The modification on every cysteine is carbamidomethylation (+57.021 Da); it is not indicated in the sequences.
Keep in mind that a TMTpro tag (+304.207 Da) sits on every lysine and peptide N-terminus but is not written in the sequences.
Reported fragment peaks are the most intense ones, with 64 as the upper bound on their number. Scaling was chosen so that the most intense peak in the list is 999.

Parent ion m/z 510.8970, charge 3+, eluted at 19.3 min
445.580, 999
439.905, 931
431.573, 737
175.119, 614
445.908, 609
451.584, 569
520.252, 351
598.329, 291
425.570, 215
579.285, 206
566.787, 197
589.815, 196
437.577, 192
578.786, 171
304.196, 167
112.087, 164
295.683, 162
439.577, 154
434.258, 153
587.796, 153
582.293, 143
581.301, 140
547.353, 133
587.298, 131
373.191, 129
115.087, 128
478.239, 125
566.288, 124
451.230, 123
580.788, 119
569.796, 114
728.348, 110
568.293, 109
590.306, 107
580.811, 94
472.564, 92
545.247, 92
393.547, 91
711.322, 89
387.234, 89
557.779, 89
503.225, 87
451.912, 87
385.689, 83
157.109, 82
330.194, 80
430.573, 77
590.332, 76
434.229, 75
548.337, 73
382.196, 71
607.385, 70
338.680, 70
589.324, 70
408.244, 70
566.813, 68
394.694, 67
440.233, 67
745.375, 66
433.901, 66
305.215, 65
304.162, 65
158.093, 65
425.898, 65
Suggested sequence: ERS[+79.9663]RS[+79.9663]FER
How sure: very high
Formula: C51[13C]7H98N18[15N]2O24P2
Monoisotopic mass: 1529.6714 Da
Backbone bonds with an ion: 5 of 7
Source protein: Cyclin-L1 (CCNL1, Q9UK58)
Location: 500-507
Species: Homo sapiens
Marked peaks: 112.09 -> immonium R-NH3, 157.11 -> y(1)-H2O, 158.09 -> y(1)-NH3, 175.12 -> y(1), 295.68 -> b(2) 2+, 304.16 -> y(2), 305.22 -> cleaved tag, 330.19 -> b(3)-H3PO4 2+, 338.68 -> y(5)-H3PO4 2+, 408.24 -> b(4)-H3PO4 2+, 434.26 -> b(1), 451.23 -> y(3), 478.24 -> p-H3PO4 3+, 520.25 -> y(4)-H3PO4

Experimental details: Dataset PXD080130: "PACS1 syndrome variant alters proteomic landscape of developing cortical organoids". The sample is from Homo sapiens. Recorded for this sample: material: cortical organoids. Protease for the digest: trypsin. Instrument and fragmentation method: Orbitrap Fusion Lumos, HCD.